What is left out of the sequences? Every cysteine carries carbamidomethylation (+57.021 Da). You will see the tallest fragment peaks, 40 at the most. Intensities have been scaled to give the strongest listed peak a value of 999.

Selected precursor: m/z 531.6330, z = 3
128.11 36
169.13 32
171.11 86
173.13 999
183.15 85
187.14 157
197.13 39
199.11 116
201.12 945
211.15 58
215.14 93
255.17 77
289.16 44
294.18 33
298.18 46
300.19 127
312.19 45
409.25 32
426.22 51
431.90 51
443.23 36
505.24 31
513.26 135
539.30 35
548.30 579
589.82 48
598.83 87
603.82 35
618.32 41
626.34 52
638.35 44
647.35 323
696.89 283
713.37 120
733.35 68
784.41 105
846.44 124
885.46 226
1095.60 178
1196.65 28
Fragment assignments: 289.16 y2 +NR; 426.22 y3 +H; 513.26 y4 +S; 626.34 y5 +L; 713.37 y6 +S; 784.41 y7 +A; 885.46 y8 +T; 443.23 y8 2+; 1095.60 y10 +PI; 548.30 y10 2+; 1196.65 y11 +T; 598.83 y11 2+; 647.35 y12 2+ +P; 431.90 y12 3+; 696.89 y13 2+ +V; 201.12 b2 +TV; 300.19 b3 +V; 539.30 y10-H2O 2+; 589.82 y11-H2O 2+; 638.35 y12-H2O 2+; 173.13 a2; 169.13 internal VP-CO; 171.11 internal PT-CO; 183.15 internal PI-CO; 187.14 internal IT-CO; 197.13 internal VP; 199.11 internal PT; 211.15 internal PI; 215.14 internal IT; 294.18 internal TPI-H2O; 298.18 internal VPT; 312.19 internal TPI; 409.25 internal PTPI
Peptide candidates:
1) TVVPTPITASLSHNR (near certain, 99%)
PTMs: none; Precursor error: +5.6 ppm; Share of listed intensity explained: 93%; Neutral mass: 1591.877 Da; Order not fixed by the main ion series: T1-V2, P6-I7, N14-R15

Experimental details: The sample was taken from Homo sapiens. Fragmentation mode: HCD.